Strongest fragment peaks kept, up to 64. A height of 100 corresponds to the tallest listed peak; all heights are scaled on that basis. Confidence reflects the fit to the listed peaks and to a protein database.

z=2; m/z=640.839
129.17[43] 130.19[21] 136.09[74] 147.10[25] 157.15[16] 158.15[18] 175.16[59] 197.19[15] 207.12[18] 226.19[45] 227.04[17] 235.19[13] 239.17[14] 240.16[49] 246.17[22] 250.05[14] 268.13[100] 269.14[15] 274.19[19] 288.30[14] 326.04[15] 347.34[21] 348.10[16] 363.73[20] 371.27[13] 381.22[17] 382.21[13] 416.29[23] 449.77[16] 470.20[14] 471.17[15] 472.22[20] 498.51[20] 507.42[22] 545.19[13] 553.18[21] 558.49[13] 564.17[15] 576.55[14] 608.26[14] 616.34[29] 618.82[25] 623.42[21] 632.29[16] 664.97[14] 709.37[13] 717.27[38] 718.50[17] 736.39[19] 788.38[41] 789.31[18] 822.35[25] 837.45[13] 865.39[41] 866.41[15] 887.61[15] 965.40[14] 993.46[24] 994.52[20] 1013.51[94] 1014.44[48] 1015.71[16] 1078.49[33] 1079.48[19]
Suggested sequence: [Ammonia-loss]-QRPQATAEQIR (confidence 0.99)
Modifications: ammonia loss on the N-terminus
Elemental formula: C53H89N19O18
Theoretical neutral mass: 1279.6633 Da
Explained intensity: 45%
Protein: Ubiquitin-associated protein 2-like (Ubap2l, Q80X50)
Position in protein: 27-37
Neutral mass: 1279.663 Da
Order not shown by the fragments: Q1-R2, P3-Q4
Assigned peaks: y(1)-H2O+ 157.15; y(1)+ 175.16; a(2)+ 240.16; b(2)-H2O+ 250.05; b(2)+ 268.13; y(2)+ 288.30; y(3)+ 416.29; y(9)++ 507.42; y(4)+ 545.19; b(5)+ 564.17; y(5)+ 616.34; y(6)+ 717.27; b(7)+ 736.39; y(7)+ 788.38; y(7)+ iso1 789.31; a(8)+ 837.45; b(8)+ 865.39; b(8)+ iso1 866.41; b(9)+ 993.46; y(9)+ 1013.51; y(9)+ iso1 1014.44

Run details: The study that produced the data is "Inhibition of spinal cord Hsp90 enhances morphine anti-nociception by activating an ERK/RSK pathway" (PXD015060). The origin of the sample is Mus musculus. Sample conditions: material: spinal cord lysate; extract: SDS-PAGE gel slice, in-gel trypsin digest. MS/MS acquired on Orbitrap Fusion Lumos. Expect fragment mass errors of up to 0.5 m/z.